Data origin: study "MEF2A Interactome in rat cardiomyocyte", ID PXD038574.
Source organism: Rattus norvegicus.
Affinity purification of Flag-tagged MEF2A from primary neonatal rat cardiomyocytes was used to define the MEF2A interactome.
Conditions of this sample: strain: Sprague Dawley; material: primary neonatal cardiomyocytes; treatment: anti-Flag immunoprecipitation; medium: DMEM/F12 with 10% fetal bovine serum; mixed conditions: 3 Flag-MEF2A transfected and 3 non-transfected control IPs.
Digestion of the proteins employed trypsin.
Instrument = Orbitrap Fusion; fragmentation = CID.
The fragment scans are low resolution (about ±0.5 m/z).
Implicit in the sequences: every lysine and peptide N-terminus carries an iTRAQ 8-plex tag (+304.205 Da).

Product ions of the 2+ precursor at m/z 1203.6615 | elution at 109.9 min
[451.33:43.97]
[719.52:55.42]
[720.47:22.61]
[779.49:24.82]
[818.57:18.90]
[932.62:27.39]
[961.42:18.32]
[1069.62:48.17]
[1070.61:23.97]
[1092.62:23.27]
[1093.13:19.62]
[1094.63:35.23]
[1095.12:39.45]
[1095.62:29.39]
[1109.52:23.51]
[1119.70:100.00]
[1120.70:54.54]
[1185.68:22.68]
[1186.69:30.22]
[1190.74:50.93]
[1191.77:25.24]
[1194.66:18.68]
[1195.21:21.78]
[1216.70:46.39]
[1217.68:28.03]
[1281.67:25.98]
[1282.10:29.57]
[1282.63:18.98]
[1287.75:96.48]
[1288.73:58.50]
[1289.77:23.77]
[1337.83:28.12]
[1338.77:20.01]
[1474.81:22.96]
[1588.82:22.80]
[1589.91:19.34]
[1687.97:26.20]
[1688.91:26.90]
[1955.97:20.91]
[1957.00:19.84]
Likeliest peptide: VSLDVNHFAPEELTVK (fairly confident)
Modified residues: only the fixed ones
Calculated monoisotopic mass: 2405.3416 Da
Error: -13.8 ppm
Intensity explained: 71%
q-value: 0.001
Taxon: Rattus norvegicus
Neutral mass: 2405.308 Da
Peak labels: 1119.70 is y7 | 1287.75 is b9 | 1288.73 is b9 13C | 719.52 is b4 | 1120.70 is y7 13C | 1190.74 is y8 | 1069.62 is b7 | 1216.70 is b8 | 451.33 is y1 | 1337.83 is y9 | 1217.68 is b8 13C | 932.62 is b6 | 1688.91 is y12 13C | 1687.97 is y12 | 1191.77 is y8 13C | 1070.61 is b7 13C | 1474.81 is y10 | 1588.82 is y11 | 720.47 is b4 13C | 1955.97 is b15 | 1338.77 is y9 13C | 1957.00 is b15 13C | 1589.91 is y11 13C | 818.57 is b5 | 1194.66 is precursor-H2O(2+)